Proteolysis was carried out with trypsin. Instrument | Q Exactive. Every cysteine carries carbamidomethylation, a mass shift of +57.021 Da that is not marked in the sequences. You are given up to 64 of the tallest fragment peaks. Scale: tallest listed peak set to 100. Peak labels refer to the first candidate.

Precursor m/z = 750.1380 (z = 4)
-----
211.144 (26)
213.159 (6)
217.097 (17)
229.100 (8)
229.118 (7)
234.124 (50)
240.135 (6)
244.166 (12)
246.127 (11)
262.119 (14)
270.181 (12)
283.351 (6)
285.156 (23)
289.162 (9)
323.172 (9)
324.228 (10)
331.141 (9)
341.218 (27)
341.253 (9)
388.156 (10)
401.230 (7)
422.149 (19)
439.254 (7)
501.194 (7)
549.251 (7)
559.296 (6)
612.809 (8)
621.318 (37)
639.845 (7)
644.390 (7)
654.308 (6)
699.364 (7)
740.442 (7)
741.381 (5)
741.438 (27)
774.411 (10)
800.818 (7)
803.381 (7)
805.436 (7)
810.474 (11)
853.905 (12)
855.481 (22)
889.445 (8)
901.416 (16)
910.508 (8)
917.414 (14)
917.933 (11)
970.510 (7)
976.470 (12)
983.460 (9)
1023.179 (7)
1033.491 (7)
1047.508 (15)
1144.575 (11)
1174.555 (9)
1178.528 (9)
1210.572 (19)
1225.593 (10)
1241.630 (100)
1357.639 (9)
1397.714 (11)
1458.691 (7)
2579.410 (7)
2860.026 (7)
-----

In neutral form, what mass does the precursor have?
2996.523 Da, which is the difference m/z − 1.00728 multiplied by 4.

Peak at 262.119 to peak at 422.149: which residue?
The match is cysteine (C) with carbamidomethylation: gap 160.030, residue mass 160.031.

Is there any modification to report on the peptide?
The answer is no.

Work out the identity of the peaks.
y2 +PK (244.166), y3 +P (341.218), y5 +FR (644.390), y6 +P (741.438), y7 +N (855.481), y8 +D (970.510), y10 +SS (1144.575), y11 +P (1241.630), y11 2+ (621.318), y13 +GV (1397.714), y13 2+ (699.364), y15 2+ +LV (805.436), y17 2+ +PL (910.508), b2 +NF (262.119), b3 +C (422.149), b10 (1178.528), y11-NH3 2+ (612.809), a2 (234.124), internal-PL (211.144), internal-LV (213.159), internal-LVG (270.181), internal-PLL (324.228), internal-PFR (401.230), internal-DPLL (439.254), internal-PSSDN (501.194), internal-FCLQ (549.251)

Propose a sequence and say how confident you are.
{"NFCLQNASKDPLLVGVPSSDNPFRPPK": "99%"}

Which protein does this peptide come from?
Guanine nucleotide-binding protein subunit gamma (si:ch211-286b5.5, A0A8P4K494), residues 40 to 66.

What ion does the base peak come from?
It is y11 at m/z 1241.630: the last 11 residues (PSSDNPFRPPK), charge 1+.